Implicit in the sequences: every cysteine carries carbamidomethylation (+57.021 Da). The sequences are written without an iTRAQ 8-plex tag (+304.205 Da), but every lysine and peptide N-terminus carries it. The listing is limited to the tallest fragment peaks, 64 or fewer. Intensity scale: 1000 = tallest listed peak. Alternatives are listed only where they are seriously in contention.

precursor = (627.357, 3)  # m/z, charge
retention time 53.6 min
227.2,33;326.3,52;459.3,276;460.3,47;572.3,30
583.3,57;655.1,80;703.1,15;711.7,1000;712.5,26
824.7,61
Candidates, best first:
  QLESNKIPEVD, probable
Modified residues: only the fixed ones; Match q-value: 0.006; From protein: Prosaposin (Psap, P10960); Location: 152-162
Labelled peaks:
| m/z | ion |
|---|---|
| 459.3 | y4 |
| 460.3 | y4 13C |
| 572.3 | y5 |
| 655.1 | b6(2+) |
| 711.7 | b7(2+) |
| 824.7 | b9(2+) |

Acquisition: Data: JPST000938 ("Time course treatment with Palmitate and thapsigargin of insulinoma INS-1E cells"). The sample comes from Rattus rattus. The sample: material: INS-1E insulinoma cells; strain: INS-1E. Digestion enzyme: trypsin. Fragmentation was carried out by CID, with LTQ Orbitrap Velos as the instrument. Fragment m/z values are accurate only to about 0.5.